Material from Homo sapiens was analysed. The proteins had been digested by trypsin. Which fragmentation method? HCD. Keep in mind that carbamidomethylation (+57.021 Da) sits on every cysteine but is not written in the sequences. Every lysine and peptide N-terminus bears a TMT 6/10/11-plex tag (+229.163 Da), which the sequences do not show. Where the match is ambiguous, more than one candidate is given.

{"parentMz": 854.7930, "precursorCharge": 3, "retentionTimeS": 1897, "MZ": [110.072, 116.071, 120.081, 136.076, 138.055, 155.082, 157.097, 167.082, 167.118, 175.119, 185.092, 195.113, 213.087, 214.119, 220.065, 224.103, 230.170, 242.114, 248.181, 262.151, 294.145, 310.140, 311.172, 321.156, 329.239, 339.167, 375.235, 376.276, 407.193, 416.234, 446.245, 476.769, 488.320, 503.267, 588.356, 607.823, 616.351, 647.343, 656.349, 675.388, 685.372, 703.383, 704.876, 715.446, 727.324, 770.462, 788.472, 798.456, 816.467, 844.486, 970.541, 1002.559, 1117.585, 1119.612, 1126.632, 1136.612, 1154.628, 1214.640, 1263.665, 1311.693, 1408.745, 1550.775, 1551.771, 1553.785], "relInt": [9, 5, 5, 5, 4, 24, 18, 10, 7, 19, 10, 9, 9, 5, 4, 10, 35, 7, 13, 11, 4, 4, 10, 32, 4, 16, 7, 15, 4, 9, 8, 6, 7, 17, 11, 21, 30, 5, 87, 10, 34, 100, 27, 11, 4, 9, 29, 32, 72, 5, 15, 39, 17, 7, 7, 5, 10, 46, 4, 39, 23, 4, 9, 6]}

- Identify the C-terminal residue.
  R (arginine).

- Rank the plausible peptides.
  GESLSLPGPSPPPDGTEQVIISR, 99%

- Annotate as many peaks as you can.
  b5 703.383, y12 2+ 656.349, b6 816.467, y11 1214.640, y9 1002.559, y12 1311.693, whole tag 230.170, b5-H2O 685.372, b6-H2O 798.456, b4 616.351, a6 788.472, y13 2+ 704.876, int. PG 155.082, y13 1408.745, y11 2+ 607.823, y1 175.119, int. PS-CO 157.097, y10 1117.585, b3 503.267, int. PGPS 339.167, b8 970.541, y6 715.446, a4 588.356, y2 262.151, int. PS-H2O 167.082, int. PS 185.092, int. GPS-H2O 224.103, b10 1154.628, a5 675.388, int. PD 213.087, int. PP 195.113, b2 416.234, y4 488.320, a10 1126.632, y3 375.235, int. GPS 242.114, int. PP-CO 167.118, b10-H2O 1136.612, y12-H2O 2+ 647.343, y7 844.486, int. PPD 310.140, int. PPPD 407.193

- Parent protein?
  Protein Niban 1 (NIBAN1, Q9BZQ8), residues 637 to 659.

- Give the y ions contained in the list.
  y1, y2, y3, y4, y6, y7, y9, y10, y11, y12 and y13.